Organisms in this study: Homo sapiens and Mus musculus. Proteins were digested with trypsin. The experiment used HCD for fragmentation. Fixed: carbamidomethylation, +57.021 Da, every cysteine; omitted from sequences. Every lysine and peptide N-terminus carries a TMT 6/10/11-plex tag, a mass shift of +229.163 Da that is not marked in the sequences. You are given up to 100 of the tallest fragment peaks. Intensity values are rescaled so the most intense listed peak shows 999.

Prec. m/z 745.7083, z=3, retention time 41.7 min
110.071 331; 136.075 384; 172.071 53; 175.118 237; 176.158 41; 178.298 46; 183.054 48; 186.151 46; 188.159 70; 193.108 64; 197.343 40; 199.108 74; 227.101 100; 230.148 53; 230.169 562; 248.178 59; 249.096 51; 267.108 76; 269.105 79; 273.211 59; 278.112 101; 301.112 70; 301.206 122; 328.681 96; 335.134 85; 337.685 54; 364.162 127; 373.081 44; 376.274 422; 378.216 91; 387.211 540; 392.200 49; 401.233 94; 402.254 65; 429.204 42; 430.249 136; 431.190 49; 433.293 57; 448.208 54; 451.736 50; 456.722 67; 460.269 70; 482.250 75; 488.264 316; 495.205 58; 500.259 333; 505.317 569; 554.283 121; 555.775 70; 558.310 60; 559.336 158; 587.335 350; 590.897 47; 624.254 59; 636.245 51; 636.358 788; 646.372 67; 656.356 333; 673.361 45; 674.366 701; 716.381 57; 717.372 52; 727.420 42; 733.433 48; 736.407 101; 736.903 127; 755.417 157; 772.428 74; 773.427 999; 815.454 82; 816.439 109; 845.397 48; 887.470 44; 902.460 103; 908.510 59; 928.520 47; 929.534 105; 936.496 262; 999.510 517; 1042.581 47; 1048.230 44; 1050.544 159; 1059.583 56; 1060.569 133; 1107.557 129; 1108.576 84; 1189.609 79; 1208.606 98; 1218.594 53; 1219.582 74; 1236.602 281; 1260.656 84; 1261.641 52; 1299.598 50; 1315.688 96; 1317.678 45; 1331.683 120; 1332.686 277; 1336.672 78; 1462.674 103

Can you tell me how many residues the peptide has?
A total of 16 residues.

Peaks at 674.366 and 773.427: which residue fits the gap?
Taking the difference yields 99.061, in agreement with valine (V), residue mass 99.068.

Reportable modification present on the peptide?
None.

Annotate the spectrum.
376.274 y1, 505.317 y2, 636.358 y3, 387.211 y4^2+, 902.460 y5, 451.736 y5^2+, 999.510 y6, 500.259 y6^2+, 401.233 b2, 488.264 b3, 587.335 b4, 674.366 b5, 773.427 b6, 936.496 b7, 1050.544 b8, 1107.557 b9, 1236.602 b10, 555.775 y7-H2O^2+, 656.356 b5-H2O, 755.417 b6-H2O, 1218.594 b10-H2O, 1219.582 b10-NH3, 460.269 a3, 559.336 a4, 646.372 a5, 1208.606 a10, 172.071 int. NG, 199.108 int. EP-CO, 227.101 int. EP, 249.096 int. EH-H2O, 267.108 int. EH, 269.105 int. HM, 278.112 int. YN, 301.112 int. NGE, 335.134 int. YNG, 364.162 int. PEH, 110.071 imm. H, 136.075 imm. Y, 230.169 tag ion

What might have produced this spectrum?
1. GNSVSVYNGEPEHMEK, probability 99%

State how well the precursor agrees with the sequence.
Against the calculated m/z of 745.7087, the error is -0.6 ppm.

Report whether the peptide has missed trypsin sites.
It has none.

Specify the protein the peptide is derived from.
Delta(14)-sterol reductase LBR (Lbr, Q3U9G9, Mus musculus), residues 136 to 151.